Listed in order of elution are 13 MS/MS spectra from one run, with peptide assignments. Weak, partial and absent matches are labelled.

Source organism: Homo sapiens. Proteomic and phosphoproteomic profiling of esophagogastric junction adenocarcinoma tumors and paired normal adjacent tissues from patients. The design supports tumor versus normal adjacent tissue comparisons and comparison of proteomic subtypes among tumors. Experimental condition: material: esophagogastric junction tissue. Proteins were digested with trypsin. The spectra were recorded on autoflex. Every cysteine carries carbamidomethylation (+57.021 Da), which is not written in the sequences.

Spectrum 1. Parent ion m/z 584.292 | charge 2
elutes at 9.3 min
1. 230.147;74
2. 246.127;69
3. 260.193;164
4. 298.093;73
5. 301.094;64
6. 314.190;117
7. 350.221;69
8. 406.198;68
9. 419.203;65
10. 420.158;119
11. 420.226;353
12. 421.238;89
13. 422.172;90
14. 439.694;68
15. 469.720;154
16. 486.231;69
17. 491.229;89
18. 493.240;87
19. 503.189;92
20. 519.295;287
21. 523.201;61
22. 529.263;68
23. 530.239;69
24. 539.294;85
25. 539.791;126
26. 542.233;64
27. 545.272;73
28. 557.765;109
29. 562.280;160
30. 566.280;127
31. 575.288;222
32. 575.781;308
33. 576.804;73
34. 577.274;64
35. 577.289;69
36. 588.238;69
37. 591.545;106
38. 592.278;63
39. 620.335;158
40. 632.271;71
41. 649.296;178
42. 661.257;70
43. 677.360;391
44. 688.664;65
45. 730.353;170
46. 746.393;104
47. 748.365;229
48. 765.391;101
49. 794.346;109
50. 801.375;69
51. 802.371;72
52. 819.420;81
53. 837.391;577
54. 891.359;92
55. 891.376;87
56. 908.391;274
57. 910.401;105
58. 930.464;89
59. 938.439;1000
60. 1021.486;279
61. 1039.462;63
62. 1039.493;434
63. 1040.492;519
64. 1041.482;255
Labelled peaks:
260.193	y2 +LK
420.226	y3 +C
519.295	y4 +V
620.335	y5 +T
677.360	y6 +G
837.391	y7 +C
419.203	y7^2
938.439	y8 +T
469.720	y8^2
1039.493	y9 +T
230.147	b2 +KT
491.229	b4 +TC
649.296	b6 +GT
748.365	b7 +V
908.391	b8 +C
1021.486	b9 +L
530.239	b5-H2O
632.271	b6-NH3
730.353	b7-H2O
891.376	b8-NH3
575.288	p-H2O^2
575.781	p-NH3^2
1040.492	y9 13C
Peptide matches:
1) KTTCGTVCLK: 0.99

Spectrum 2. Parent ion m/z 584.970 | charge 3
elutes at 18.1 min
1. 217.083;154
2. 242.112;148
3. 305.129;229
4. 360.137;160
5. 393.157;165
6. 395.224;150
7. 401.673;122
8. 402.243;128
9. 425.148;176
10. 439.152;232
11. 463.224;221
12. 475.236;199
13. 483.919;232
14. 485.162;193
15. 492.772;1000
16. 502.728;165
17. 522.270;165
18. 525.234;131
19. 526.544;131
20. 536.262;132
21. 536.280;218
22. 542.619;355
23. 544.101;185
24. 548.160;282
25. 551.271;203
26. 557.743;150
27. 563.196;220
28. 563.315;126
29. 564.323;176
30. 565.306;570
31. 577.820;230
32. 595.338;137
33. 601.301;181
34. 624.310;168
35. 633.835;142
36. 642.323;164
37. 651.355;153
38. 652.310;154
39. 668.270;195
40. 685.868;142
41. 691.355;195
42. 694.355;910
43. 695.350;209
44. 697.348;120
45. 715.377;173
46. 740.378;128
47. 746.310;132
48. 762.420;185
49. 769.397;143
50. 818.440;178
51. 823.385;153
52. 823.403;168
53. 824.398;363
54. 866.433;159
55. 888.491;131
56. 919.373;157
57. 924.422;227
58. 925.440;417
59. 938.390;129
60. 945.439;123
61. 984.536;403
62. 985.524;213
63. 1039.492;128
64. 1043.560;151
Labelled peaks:
691.355	y5
984.536	y8 +PPV
492.772	y8^2
577.820	y10^2 +AV
762.420	y14^2
769.397	b9
866.433	b10 +P
652.310	b8-H2O
Peptide matches:
1) GATGPSQAVPPVEHHLR: 0.90

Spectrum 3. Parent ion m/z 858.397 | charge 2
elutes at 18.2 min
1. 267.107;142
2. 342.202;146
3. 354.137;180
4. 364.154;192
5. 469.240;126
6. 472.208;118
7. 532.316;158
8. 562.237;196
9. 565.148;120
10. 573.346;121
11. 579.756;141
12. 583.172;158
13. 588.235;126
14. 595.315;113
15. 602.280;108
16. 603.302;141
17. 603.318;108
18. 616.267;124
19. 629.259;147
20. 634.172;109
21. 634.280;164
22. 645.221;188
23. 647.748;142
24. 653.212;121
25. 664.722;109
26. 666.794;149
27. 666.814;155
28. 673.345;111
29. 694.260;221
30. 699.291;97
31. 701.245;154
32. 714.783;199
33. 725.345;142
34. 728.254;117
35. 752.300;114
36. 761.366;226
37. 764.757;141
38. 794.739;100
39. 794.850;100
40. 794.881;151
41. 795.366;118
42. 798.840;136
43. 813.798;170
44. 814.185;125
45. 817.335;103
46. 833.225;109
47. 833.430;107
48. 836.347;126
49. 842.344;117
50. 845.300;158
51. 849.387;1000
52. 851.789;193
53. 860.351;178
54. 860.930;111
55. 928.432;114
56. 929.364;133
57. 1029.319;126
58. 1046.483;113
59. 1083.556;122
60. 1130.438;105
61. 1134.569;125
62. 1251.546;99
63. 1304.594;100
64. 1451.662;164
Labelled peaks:
761.366	y6
725.345	y12^2
267.107	b2 +EH
354.137	b3 +S
842.344	b7
616.267	y5-NH3
849.387	p-H2O^2
602.280	internal PDEFI
Peptide matches:
1) EHSPDEFIKDEQNK: 0.90

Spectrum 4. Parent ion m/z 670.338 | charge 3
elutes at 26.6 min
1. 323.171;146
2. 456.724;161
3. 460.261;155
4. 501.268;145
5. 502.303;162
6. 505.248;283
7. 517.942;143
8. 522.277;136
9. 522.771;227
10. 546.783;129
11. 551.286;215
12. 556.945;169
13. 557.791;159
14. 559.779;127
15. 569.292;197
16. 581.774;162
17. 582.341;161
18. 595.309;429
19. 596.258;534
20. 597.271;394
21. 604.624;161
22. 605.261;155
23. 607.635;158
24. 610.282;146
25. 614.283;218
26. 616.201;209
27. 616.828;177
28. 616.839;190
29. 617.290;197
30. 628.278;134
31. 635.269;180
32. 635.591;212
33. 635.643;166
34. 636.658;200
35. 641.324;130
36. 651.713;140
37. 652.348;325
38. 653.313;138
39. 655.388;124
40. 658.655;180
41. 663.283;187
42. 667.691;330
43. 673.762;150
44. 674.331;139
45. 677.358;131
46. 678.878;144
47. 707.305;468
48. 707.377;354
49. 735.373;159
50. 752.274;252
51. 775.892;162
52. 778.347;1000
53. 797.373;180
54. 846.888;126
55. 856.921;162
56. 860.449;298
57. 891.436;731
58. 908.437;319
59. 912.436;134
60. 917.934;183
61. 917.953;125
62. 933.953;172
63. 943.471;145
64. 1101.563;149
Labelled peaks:
707.305	y6
778.347	y7 +A
891.436	y8 +L
1101.563	y10 +PL
551.286	y10^2
707.377	y13^2 +PSK
596.258	b5
908.437	b8 +PSK
860.449	b16^2
917.953	b17^2 +D
Peptide matches:
1) GLQCHPSKPLLASCGLDR: 0.90

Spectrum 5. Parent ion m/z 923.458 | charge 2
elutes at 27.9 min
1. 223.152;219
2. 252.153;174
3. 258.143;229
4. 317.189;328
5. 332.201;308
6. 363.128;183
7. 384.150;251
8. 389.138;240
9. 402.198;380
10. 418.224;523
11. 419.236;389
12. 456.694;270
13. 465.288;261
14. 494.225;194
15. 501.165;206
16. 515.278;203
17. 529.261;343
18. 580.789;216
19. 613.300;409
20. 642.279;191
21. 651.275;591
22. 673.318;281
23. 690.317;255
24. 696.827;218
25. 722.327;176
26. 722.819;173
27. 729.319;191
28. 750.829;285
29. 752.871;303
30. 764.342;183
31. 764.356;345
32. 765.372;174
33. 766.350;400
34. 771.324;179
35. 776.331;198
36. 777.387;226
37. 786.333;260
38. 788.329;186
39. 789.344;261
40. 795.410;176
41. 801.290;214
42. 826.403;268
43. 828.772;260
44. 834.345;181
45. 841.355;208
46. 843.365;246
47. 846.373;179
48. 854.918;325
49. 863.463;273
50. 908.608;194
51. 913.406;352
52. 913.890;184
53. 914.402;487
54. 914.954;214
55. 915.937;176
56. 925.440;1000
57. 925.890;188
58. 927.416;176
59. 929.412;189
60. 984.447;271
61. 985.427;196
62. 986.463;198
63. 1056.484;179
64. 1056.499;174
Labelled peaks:
317.189	y3 +AAR
863.463	y9
854.918	y18^2
456.694	b9^2
332.201	b3-H2O
223.152	a2
Peptide matches:
1) HLVCSSGGNAGIAAAYAAR: 0.60
2) none of these: 0.40

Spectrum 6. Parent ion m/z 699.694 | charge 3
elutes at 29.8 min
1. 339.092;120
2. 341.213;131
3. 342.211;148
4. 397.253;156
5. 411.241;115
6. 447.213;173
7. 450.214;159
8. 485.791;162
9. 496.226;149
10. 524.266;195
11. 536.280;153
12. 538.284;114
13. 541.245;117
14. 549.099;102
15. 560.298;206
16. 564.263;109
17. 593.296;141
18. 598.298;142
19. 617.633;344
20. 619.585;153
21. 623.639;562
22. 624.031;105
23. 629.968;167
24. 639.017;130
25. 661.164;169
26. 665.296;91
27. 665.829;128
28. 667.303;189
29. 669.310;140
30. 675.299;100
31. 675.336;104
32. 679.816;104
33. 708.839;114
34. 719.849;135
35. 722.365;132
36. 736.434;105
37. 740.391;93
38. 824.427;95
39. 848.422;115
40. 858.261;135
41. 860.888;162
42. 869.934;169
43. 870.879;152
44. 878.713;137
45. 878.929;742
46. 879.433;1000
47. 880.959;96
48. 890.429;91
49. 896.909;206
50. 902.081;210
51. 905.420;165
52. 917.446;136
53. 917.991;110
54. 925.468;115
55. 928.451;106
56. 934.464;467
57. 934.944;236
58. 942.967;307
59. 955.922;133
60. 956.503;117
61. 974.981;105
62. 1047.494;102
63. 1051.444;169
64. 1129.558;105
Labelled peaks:
397.253	y3 +LHK
665.829	y11^2
722.365	y12^2 +L
878.929	y15^2 +PSE
942.967	y16^2 +Q
341.213	b3 +LVQ
869.934	y15-H2O^2
934.464	y16-NH3^2
593.296	b11-H2O^2
879.433	y15^2 13C
Peptide matches:
1) LVQPSELHPMACTHVLHK: 0.90

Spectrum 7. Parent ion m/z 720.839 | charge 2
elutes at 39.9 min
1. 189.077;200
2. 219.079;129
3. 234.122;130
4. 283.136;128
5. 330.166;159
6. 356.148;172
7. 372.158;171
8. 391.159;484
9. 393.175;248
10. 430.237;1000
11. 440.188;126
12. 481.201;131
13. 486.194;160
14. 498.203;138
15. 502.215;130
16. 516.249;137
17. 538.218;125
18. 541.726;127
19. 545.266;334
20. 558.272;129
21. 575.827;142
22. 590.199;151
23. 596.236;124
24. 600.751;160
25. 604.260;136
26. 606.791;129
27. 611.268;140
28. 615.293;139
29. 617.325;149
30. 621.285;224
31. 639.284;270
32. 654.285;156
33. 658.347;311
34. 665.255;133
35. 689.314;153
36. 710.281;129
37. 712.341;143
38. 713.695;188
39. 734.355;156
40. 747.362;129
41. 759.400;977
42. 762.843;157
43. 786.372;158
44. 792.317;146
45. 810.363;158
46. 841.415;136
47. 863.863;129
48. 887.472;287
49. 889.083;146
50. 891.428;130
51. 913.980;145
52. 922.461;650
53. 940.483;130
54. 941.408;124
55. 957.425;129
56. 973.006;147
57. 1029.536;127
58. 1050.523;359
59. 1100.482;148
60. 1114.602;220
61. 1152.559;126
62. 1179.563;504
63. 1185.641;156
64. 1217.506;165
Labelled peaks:
430.237	y4
545.266	y5 +D
658.347	y6 +L
759.400	y7 +T
922.461	y8 +Y
1050.523	y9 +Q
1179.563	y10 +E
391.159	b3 +NFE
665.255	b5-NH3
234.122	a2
330.166	internal TLD
393.175	internal QYT
Peptide matches:
1) NFEQYTLDPGTR: 0.99

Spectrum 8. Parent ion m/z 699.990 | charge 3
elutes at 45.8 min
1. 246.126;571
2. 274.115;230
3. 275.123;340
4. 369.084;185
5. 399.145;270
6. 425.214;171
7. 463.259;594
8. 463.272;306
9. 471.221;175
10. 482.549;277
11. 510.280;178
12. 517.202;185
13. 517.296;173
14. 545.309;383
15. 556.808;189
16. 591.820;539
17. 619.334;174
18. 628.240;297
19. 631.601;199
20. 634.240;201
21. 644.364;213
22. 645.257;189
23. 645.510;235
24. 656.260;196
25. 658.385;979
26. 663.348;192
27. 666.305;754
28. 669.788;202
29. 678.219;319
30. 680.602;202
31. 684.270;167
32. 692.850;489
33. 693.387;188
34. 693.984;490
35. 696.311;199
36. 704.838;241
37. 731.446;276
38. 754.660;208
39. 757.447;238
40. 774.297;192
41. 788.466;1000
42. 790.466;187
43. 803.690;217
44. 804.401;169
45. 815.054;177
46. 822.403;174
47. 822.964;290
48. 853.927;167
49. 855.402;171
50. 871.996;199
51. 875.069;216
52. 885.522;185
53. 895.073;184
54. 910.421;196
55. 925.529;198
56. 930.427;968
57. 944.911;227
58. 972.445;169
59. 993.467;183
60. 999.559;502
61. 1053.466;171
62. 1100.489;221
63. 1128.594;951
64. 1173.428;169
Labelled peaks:
731.446	y7
788.466	y8 +G
925.529	y9 +H
463.259	y9^2
591.820	y11^2 +AW
930.427	y16^2
666.305	y17^3 +H
399.145	b3 +THC
1173.428	b9
684.270	b11^2 +HG
693.984	p-H2O^3
Peptide matches:
1) THCCLEDAWHGGSSLLVR: 0.90

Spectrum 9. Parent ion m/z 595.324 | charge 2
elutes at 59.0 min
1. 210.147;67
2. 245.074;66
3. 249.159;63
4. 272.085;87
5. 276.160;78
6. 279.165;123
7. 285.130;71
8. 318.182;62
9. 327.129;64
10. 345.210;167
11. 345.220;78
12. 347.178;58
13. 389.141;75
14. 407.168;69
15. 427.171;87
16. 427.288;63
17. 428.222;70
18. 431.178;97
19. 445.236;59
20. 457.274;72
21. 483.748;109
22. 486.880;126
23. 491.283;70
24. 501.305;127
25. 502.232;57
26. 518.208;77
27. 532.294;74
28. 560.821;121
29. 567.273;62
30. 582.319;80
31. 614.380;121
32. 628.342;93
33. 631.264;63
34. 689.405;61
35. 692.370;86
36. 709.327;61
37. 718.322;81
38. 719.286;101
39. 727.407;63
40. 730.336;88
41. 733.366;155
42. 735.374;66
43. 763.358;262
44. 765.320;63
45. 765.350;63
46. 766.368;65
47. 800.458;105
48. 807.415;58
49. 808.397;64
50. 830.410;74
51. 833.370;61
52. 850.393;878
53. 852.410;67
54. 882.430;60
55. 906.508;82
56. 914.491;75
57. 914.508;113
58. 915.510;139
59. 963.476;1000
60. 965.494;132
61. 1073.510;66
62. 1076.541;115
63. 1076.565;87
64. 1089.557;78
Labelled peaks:
763.358	y6
850.393	y7 +S
963.476	y8 +I
1076.565	y9 +I
427.288	b4
445.236	y4-NH3
833.370	y7-NH3
431.178	internal DEVS
502.232	internal ISWD
Peptide matches:
1) LIISWDEVSK: 0.90

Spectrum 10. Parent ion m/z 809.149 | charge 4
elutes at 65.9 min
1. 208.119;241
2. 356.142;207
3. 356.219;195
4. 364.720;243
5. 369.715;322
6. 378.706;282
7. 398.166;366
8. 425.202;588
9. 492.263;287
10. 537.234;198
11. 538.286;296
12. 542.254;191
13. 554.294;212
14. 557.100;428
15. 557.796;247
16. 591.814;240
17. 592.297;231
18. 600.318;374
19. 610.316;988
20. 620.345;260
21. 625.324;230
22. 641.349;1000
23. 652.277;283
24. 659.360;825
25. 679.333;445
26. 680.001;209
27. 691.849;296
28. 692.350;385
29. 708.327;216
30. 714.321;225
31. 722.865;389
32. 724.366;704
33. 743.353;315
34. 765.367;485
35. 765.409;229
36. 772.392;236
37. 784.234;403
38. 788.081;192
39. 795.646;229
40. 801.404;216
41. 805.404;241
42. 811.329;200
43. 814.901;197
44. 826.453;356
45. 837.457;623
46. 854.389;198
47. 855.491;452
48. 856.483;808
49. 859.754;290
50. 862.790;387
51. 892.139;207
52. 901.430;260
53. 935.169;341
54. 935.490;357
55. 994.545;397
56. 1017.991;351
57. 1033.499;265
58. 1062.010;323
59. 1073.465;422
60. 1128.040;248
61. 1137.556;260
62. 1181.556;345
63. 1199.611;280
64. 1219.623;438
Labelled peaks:
708.327	y14^2
1017.991	y19^2
659.360	b6
378.706	b7^2 +P
855.491	b8 +V
1199.611	b11 +QES
600.318	b11^2
805.404	y16-H2O^2
1181.556	y22-NH3^2
641.349	b6-H2O
837.457	b8-H2O
356.219	internal LIE
620.345	internal PFYVL
Peptide matches:
1) HLHLASPVQESPFYVLIETSGSNAGHDAEK: 0.60
2) none of these: 0.40

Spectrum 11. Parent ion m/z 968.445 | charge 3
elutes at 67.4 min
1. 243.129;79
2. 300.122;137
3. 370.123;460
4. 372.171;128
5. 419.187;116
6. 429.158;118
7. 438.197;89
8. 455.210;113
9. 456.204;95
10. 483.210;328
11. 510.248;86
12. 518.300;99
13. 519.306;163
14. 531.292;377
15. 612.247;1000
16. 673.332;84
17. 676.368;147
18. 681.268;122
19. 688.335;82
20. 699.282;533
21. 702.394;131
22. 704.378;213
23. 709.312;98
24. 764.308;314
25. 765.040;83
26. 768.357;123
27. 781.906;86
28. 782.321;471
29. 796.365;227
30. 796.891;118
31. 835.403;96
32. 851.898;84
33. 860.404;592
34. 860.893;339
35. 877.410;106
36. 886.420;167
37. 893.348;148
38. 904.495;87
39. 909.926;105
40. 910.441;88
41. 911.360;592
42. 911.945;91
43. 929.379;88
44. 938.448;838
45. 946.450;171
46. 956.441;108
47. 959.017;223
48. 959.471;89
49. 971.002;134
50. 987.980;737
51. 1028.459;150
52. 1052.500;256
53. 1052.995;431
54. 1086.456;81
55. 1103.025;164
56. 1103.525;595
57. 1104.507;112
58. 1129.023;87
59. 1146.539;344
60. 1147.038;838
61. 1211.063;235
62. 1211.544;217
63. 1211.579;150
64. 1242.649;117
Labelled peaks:
704.378	y6
835.403	y7 +M
796.365	y15^2
860.404	y16^2 +Q
909.926	y17^2 +V
938.448	y18^2 +G
987.980	y19^2 +V
1052.500	y20^2 +E
1103.025	y21^2 +T
1146.539	y22^2 +S
1211.063	y23^2 +E
370.123	b3 +[-17.0265]-QEE
483.210	b4 +L
612.247	b5 +E
699.282	b6 +S
929.379	b8 +TE
1028.459	b9 +V
851.898	y16-NH3^2
681.268	b6-H2O
782.321	b7-H2O
911.360	b8-H2O
1052.995	y20^2 13C
1147.038	y22^2 13C
Peptide matches:
1) [-17.0265]-QEELESTEVGVQGGAFEGTHMGPFVER: 0.90

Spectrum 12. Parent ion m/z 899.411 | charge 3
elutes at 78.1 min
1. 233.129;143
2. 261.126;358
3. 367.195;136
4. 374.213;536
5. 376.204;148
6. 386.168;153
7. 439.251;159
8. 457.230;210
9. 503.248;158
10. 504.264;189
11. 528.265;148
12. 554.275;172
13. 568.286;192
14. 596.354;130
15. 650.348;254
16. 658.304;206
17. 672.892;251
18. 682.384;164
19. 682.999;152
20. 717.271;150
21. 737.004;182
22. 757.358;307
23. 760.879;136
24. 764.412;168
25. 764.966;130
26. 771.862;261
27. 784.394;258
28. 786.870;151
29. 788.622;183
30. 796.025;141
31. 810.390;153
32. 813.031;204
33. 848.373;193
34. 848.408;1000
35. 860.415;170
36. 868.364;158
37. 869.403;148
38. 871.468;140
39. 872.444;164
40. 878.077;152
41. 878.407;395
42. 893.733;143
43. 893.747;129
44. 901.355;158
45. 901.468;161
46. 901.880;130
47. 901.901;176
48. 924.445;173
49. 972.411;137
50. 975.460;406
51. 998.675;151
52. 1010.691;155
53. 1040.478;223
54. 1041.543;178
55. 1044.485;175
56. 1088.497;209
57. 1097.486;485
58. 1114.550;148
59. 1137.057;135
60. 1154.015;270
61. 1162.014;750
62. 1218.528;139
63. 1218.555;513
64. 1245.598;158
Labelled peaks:
786.870	y13^2
860.415	y14^2 +F
975.460	y16^2 +TE
1097.486	y18^2 +DE
1162.014	y19^2 +E
1218.555	y20^2 +I
261.126	b2 +M[+15.9949]I
374.213	b3 +I
503.248	b4 +E
848.373	b7 +DET
1088.497	y18-H2O^2
439.251	b4-CH4SO
233.129	a2
878.077	p-CH4SO^3
893.733	p-NH3^3
878.407	p-CH4SO^3 13C
Peptide matches:
1) M[+15.9949]IIEDETEFCGEELLHSVLQCK: 0.90

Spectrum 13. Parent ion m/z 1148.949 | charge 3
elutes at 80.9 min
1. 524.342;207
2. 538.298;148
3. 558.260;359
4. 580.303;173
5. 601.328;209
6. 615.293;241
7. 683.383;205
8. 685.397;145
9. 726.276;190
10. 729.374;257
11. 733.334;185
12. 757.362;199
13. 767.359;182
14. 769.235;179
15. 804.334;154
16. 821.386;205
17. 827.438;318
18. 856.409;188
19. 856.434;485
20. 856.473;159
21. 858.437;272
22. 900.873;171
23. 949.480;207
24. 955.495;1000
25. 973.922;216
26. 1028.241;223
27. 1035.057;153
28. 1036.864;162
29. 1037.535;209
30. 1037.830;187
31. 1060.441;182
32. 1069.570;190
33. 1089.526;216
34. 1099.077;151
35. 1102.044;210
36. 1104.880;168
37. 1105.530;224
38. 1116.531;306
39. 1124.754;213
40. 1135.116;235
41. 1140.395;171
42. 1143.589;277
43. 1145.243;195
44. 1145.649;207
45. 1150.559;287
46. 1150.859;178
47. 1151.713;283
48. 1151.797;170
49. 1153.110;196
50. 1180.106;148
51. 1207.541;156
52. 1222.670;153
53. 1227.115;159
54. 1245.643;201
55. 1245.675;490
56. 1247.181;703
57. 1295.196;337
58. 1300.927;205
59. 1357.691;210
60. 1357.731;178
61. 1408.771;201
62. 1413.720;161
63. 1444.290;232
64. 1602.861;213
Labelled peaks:
1099.077	y20^2
1245.675	y23^2 +PVP
1295.196	y24^2 +V
1408.771	y26^2 +QV
1444.290	y27^2 +A
558.260	b5
757.362	b7 +AQ
856.434	b8 +V
955.495	b9 +V
Peptide matches:
1) LQVGCAQVVPVPEPPLHPVVPDLPSSVVFPDR: 0.60
2) none of these: 0.40